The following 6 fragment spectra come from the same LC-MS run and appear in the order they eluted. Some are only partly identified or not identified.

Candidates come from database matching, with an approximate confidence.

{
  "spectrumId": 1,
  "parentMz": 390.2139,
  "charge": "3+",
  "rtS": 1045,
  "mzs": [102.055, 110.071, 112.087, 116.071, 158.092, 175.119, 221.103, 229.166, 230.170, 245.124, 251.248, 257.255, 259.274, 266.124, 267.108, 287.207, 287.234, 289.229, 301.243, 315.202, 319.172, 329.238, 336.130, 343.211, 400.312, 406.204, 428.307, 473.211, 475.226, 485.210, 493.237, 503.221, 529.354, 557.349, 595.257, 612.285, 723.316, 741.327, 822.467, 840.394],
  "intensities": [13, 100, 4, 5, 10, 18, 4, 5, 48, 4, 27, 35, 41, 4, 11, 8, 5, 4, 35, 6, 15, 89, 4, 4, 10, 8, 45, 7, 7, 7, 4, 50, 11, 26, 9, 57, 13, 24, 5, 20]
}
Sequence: (tmt)-VVEHS(-h2o)SGSR (prob. 0.85)
Theoretical neutral mass: 1167.6199 Da
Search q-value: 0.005
Ions assigned: 175.119: y1 | 319.172: y3 | 406.204: y4 | 475.226: y5 | 612.285: y6 | 741.327: y7 | 840.394: y8 | 329.238: b1 | 428.307: b2 | 557.349: b3 | 158.092: y1-NH3 | 245.124: y2-NH3 | 595.257: y6-NH3 | 723.316: y7-H2O | 301.243: a1 | 400.312: a2 | 529.354: a3 | 267.108: internal EH | 336.130: internal EHS(-h2o) | 102.055: imm(E) | 110.071: imm(H) | 112.087: imm(R-NH3) | 230.170: intact tag

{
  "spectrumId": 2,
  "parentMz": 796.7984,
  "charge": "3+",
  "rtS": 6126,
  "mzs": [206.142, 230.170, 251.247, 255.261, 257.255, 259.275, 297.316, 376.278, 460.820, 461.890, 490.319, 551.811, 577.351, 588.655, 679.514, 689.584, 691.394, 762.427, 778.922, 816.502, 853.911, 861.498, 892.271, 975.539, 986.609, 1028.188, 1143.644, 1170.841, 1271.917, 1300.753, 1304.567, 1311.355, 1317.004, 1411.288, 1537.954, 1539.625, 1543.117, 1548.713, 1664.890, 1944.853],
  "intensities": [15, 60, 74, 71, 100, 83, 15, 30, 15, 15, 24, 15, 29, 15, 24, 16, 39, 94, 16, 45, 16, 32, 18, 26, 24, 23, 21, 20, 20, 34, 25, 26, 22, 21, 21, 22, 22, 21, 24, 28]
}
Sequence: (tmt)-NK(tmt)N(deam)GIVTNINVANSGGK(tmt) (prob. 0.95)
Theoretical neutral mass: 2387.3741 Da
Ions assigned: 376.278: y1 | 490.319: y3 | 577.351: y4 | 691.394: y5 | 762.427: y6 | 861.498: y7 | 975.539: y8 | 816.502: b3 | 986.609: b5 | 1300.753: b8 | 230.170: intact tag

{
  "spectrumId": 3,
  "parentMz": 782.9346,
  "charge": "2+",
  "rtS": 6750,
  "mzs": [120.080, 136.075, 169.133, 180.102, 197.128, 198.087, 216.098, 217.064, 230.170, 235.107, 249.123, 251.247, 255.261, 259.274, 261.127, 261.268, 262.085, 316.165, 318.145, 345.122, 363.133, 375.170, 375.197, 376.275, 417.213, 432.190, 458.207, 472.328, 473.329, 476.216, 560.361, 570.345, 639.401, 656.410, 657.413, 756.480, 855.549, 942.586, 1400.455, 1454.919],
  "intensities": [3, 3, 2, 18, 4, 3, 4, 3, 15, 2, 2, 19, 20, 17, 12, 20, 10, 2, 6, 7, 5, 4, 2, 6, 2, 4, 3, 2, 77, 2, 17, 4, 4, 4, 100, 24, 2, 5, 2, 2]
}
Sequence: IM(ox)NTFSVVPSPK(tmt) (prob. 0.99)
Theoretical neutral mass: 1563.8534 Da
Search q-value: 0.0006
Ions assigned: 376.275: y1 | 473.329: y2 | 560.361: y3 | 657.413: y4 | 756.480: y5 | 855.549: y6 | 942.586: y7 | 261.127: b2 | 375.170: b3 | 476.216: b4 | 639.401: y4-H2O | 197.128: b2-CH4SO | 458.207: b4-H2O | 198.087: internal NT-H2O | 216.098: internal NT | 235.107: internal FS | 249.123: internal TF | 262.085: internal M(ox)N | 345.122: internal M(ox)NT-H2O | 363.133: internal M(ox)NT | 120.080: imm(F) | 230.170: intact tag

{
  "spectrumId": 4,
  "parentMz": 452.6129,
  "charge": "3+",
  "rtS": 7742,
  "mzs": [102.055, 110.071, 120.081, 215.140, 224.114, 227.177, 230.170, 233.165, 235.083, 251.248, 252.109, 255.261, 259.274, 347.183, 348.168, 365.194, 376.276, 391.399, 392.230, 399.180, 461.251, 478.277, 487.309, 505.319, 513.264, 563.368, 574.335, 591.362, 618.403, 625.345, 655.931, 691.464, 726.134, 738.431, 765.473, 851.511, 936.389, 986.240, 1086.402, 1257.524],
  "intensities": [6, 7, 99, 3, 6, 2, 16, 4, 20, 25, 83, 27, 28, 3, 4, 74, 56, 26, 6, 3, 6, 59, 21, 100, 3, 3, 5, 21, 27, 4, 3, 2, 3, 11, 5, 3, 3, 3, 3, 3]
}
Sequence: NHILLFLEK(tmt) (prob. 0.99)
Theoretical neutral mass: 1354.8176 Da
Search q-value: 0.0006
Ions assigned: 376.276: y1 | 505.319: y2 | 618.403: y3 | 765.473: y4 | 252.109: b2 | 365.194: b3 | 478.277: b4 | 591.362: b5 | 738.431: b6 | 851.511: b7 | 487.309: y2-H2O | 235.083: b2-NH3 | 347.183: b3-H2O | 348.168: b3-NH3 | 461.251: b4-NH3 | 574.335: b5-NH3 | 224.114: a2 | 563.368: a5 | 227.177: internal IL | 102.055: imm(E) | 110.071: imm(H) | 120.081: imm(F) | 230.170: intact tag

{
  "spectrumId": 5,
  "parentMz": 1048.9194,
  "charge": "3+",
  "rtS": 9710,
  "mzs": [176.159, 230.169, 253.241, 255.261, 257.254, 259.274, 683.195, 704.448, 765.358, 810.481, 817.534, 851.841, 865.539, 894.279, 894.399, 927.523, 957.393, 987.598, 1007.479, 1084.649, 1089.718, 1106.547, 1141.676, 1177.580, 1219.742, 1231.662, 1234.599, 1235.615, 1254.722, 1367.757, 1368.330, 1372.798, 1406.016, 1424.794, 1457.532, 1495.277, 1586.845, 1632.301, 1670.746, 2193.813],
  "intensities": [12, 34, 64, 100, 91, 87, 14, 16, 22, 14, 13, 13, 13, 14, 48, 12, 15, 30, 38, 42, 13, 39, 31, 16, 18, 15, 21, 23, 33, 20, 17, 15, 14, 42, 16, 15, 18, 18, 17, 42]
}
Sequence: unknown

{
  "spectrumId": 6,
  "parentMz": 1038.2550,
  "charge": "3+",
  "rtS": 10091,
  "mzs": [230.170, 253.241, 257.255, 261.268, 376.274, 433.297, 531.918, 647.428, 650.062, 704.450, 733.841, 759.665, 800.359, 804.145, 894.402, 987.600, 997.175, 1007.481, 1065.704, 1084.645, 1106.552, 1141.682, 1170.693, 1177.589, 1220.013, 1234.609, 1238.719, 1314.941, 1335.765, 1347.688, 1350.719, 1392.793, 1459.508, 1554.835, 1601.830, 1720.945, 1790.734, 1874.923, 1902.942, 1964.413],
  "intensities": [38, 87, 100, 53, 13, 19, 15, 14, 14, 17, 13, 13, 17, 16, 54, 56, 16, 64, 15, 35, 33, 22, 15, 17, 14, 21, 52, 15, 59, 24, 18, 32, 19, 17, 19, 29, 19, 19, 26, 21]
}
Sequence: (tmt)-ENYEELVAGLK(tmt)GPP(ox)GPP(ox)GIGLTGK(tmt) (prob. 0.30); (tmt)-ENYEELVAGLK(tmt)GP(ox)PGPP(ox)GIGLTGK(tmt) (prob. 0.30)
These differ only in where the modification sits.
Ions assigned (best match): 376.274: y1 | 433.297: y2 | 647.428: y4 | 704.450: y5 | 987.600: y8 | 1084.645: y9 | 1141.682: y10 | 894.402: b5 | 1007.481: b6 | 1106.552: b7 | 1177.589: b8 | 1234.609: b9 | 1347.688: b10 | 230.170: intact tag

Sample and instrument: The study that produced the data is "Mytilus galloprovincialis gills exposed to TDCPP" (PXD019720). The sample was taken from Mytilus galloprovincialis. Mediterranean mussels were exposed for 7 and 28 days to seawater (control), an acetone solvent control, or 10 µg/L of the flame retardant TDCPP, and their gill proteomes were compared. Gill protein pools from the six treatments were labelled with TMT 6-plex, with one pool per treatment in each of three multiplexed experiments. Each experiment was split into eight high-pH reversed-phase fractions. Recorded for this sample: run type: fraction series; material: gills; mixed conditions: control, solvent control (acetone) and TDCPP 10 µg/L at 7 and 28 days; extract: high pH reversed-phase peptide fraction; fraction: fraction 6. Digestion enzyme: trypsin. Instrument used: LTQ Orbitrap Elite.